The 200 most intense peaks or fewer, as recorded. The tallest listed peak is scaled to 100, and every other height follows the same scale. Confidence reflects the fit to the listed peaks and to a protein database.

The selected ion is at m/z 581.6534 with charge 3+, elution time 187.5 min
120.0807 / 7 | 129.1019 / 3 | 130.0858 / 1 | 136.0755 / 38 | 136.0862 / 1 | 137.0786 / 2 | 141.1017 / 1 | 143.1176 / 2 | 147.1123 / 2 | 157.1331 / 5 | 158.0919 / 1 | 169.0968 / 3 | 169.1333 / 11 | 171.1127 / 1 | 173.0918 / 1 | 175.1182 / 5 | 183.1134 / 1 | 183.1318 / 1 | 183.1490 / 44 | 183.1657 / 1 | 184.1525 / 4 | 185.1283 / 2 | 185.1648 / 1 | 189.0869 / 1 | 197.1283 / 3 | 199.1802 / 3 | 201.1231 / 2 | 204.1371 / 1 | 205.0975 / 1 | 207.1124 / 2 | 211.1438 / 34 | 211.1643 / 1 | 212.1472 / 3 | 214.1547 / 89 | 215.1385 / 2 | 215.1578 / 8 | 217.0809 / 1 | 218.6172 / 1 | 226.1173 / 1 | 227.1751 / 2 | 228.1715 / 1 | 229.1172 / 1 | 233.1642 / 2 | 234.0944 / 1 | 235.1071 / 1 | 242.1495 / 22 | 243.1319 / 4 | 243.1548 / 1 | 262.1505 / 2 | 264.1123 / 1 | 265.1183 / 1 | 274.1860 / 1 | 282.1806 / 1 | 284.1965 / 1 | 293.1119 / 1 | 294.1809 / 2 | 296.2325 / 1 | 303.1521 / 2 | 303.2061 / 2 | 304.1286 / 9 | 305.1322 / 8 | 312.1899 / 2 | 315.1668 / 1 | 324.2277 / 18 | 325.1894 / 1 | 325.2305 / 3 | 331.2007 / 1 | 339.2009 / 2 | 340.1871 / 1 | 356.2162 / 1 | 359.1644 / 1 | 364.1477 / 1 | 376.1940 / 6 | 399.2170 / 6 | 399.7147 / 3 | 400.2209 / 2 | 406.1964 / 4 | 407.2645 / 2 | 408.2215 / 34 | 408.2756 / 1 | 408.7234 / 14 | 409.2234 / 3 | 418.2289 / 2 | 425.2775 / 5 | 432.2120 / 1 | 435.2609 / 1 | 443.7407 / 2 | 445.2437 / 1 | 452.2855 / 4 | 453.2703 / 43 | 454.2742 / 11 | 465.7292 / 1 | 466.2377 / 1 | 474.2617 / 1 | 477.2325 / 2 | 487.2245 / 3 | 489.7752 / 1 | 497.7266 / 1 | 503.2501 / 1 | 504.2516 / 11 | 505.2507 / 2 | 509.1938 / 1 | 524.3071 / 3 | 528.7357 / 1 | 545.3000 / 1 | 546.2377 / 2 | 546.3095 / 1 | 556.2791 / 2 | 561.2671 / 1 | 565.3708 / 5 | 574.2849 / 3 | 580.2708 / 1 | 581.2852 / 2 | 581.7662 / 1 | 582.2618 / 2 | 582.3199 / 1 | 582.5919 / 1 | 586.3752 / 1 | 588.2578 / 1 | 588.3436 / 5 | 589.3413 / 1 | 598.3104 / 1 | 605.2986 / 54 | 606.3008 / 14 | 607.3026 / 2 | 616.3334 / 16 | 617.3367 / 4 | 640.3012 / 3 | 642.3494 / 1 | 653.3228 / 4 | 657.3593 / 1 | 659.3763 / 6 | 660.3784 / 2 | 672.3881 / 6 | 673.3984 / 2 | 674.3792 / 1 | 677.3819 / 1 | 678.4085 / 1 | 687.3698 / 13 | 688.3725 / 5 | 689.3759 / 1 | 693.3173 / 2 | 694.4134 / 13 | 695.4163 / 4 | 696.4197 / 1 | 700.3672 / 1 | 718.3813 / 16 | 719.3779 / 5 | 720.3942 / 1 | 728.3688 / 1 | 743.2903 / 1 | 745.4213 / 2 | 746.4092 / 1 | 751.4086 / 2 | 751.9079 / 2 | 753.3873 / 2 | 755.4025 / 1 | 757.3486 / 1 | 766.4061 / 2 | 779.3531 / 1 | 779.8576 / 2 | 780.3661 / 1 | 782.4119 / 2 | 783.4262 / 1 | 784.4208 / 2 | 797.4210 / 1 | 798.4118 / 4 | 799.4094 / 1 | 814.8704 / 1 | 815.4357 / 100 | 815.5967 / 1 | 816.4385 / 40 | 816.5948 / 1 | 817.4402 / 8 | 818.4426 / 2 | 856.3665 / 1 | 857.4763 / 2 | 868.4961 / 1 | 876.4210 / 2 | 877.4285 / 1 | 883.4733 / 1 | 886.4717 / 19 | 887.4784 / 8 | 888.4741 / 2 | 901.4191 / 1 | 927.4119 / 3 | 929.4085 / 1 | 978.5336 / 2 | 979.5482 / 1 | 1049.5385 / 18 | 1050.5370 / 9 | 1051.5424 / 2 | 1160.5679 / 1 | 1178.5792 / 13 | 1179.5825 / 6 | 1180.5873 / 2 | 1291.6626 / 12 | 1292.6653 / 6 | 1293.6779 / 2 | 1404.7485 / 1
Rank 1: [+57.0215]-AIPLLEYAPITQNSR
Conf.: likely, 65%
Fragment annotation:
  136.0755 imm Y
  137.0786 imm Y 13C
  141.1017 int AP-CO
  158.0919 y1-NH3
  169.0968 int AP
  175.1182 y1
  183.1490 int IP-CO
  184.1525 int IP-CO 13C
  197.1283 int IT-H2O
  199.1802 int LL-CO
  207.1124 int YA-CO
  211.1438 int IP
  212.1472 int IP 13C
  214.1547 a2
  215.1385 int IT
  215.1578 a2 13C
  227.1751 int LL
  235.1071 int YA
  242.1495 b2
  243.1319 int LE
  243.1548 b2 13C
  262.1505 y2
  265.1183 int EY-CO
  282.1806 int API
  293.1119 int EY
  294.1809 int PIT-H2O
  303.1521 y5^2
  312.1899 int PIT
  324.2277 int IPL
  325.2305 int IPL 13C
  339.2009 b3
  356.2162 int LLE
  359.1644 y3-NH3
  364.1477 int EYA
  376.1940 y3
  399.2170 y7-H2O^2
  399.7147 y7-H2O^2 13C
  406.1964 int LEY
  408.2215 y7^2
  408.7234 y7^2 13C
  409.2234 y7^2 13C2
  443.7407 y8^2
  445.2437 int YAPI
  452.2855 b4
  453.2703 int PLLE
  454.2742 int PLLE 13C
  477.2325 int LEYA
  487.2245 y4-NH3
  504.2516 y4
  505.2507 y4 13C
  565.3708 b5
  605.2986 y5
  606.3008 y5 13C
  607.3026 y5 13C2
  616.3334 int PLLEY
  617.3367 int PLLEY 13C
  687.3698 int PLLEYA
  688.3725 int PLLEYA 13C
  689.3759 int PLLEYA 13C2
  694.4134 b6
  695.4163 b6 13C
  696.4197 b6 13C2
  700.3672 y6-H2O
  718.3813 y6
  751.4086 y13^2
  751.9079 y13^2 13C
  797.4210 y7-H2O
  798.4118 y7-NH3
  799.4094 y7-NH3 13C
  815.4357 y7
  816.4385 y7 13C
  817.4402 y7 13C2
  818.4426 y7 13C3
  857.4763 b7
  886.4717 y8
  887.4784 y8 13C
  888.4741 y8 13C2
  1049.5385 y9
  1050.5370 y9 13C
  1051.5424 y9 13C2
  1160.5679 y10-H2O
  1178.5792 y10
  1179.5825 y10 13C
  1180.5873 y10 13C2
  1291.6626 y11
  1292.6653 y11 13C
  1293.6779 y11 13C2
  1404.7485 y12

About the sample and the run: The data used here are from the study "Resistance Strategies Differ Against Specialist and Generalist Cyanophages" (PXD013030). Conditions of this sample: organism: Synechococcus; treatment: cyanophage infection. Cleaved with trypsin. How were the spectra acquired? On Q Exactive, using HCD.